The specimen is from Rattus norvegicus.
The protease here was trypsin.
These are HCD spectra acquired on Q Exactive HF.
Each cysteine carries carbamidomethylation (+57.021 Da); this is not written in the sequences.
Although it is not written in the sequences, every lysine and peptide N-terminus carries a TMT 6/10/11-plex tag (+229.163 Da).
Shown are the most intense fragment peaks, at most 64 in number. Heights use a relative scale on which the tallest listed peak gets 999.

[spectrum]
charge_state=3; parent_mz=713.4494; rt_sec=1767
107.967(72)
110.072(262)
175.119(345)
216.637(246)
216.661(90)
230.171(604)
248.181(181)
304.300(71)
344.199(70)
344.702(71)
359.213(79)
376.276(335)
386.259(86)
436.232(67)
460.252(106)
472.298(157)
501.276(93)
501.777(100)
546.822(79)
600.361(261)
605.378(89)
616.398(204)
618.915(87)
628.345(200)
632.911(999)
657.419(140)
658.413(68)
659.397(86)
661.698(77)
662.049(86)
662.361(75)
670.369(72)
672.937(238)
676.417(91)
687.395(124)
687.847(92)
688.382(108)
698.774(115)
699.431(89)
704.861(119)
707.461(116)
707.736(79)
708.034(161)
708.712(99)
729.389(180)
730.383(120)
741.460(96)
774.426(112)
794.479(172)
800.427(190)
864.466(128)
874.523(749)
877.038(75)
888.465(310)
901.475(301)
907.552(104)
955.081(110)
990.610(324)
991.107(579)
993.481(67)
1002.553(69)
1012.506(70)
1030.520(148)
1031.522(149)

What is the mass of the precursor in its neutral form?
Take the m/z, subtract 1.00728, multiply what remains by 3, and you get 2137.326 Da.

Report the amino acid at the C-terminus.
K, that is, lysine.

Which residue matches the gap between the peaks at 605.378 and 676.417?
The match is alanine (A): gap 71.039, residue mass 71.037.

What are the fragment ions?
376.28 [y1], 605.38 [y3], 676.42 [y4], 874.52 [y6], 616.40 [y7^2+], 672.94 [y8^2+], 741.46 [y9^2+], 877.04 [y12^2+], 386.26 [b2], 657.42 [b5], 794.48 [b6], 907.55 [b7], 632.91 [b8^2+], 658.41 [y4-18], 659.40 [y4-17], 110.07 [H immonium], 230.17 [cleaved tag]

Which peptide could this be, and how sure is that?
GVGTLHLKPTATQK, 0.99

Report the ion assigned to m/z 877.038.
The m/z 877.038 peak is y12^2+, meaning the last 12 residues (GTLHLKPTATQK), charge 2+.